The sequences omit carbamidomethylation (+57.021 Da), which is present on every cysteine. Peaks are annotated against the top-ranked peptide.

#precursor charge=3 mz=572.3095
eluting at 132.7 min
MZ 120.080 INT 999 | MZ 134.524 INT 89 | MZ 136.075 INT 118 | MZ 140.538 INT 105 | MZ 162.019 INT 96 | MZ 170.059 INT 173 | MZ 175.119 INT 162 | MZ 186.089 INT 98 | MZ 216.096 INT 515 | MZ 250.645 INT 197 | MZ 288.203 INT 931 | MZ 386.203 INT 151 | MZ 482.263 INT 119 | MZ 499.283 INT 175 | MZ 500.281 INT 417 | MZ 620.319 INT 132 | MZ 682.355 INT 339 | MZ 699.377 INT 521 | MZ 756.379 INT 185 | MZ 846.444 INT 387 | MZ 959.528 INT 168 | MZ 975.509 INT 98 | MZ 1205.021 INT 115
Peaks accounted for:
120.080: immonium F
288.203: y2
699.377: y6
216.096: b2
500.281: y4
846.444: y7
682.355: y6-NH3
250.645: y4++
499.283: b5
959.528: y8
175.119: y1
386.203: b4
482.263: b5-NH3
Best match: SQLGLQELFQAPDLR
Est. probability: 99%
Modified residues: none | Molecular formula: C76H123N21O24 | Intensity explained: 81% | Specificity: one end was not made by the enzyme

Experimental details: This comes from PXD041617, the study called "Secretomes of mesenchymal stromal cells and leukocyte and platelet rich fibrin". This sample is of Homo sapiens origin. Sample conditions: material: L-PRF conditioned medium; extract: conditioned medium, 3 kDa ultrafiltration. Enzymatic digestion was performed using trypsin. Precursors were fragmented using HCD; instrument: LTQ Orbitrap Elite.